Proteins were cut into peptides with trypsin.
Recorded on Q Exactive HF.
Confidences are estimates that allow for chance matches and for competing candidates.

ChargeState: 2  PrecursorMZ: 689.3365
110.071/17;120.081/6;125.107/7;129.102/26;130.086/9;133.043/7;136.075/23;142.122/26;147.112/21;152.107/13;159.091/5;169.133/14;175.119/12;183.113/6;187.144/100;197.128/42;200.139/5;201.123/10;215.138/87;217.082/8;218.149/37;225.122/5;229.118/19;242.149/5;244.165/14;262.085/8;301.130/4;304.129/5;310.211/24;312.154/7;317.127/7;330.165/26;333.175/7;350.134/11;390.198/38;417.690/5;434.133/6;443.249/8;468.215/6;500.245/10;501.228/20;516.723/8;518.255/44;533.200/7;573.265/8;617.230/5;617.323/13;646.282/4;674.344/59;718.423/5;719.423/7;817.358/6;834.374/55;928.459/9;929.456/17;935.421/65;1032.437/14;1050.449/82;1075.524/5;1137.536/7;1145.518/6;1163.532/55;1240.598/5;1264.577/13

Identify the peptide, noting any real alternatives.
LTLDTC[+57.0215]GVQGDAK, probability 99%

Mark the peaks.
129.102 -> y(1)-H2O | 130.086 -> y(1)-NH3 | 133.043 -> Imm-C(cam) | 147.112 -> y(1) | 187.144 -> a(2) | 197.128 -> b(2)-H2O | 200.139 -> y(2)-H2O | 201.123 -> y(2)-NH3 | 215.138 -> b(2) | 217.082 -> int DT | 218.149 -> y(2) | 229.118 -> int LD | 262.085 -> int TC[+57.0215] | 310.211 -> b(3)-H2O | 312.154 -> int TLD-H2O | 317.127 -> int C[+57.0215]GV | 330.165 -> int TLD | 333.175 -> y(3) | 390.198 -> y(4) | 417.690 -> y(8)++ | 434.133 -> int DTC[+57.0215]G | 443.249 -> b(4) | 468.215 -> y(9)++ | 500.245 -> y(5)-H2O | 501.228 -> y(5)-NH3 | 516.723 -> y(10)-H2O++ | 518.255 -> y(5) | 573.265 -> y(11)-H2O++ | 617.323 -> y(6) | 674.344 -> y(7) | 834.374 -> y(8) | 935.421 -> y(9) | 1032.437 -> y(10)-H2O | 1050.449 -> y(10) | 1145.518 -> y(11)-H2O | 1163.532 -> y(11) | 1264.577 -> y(12)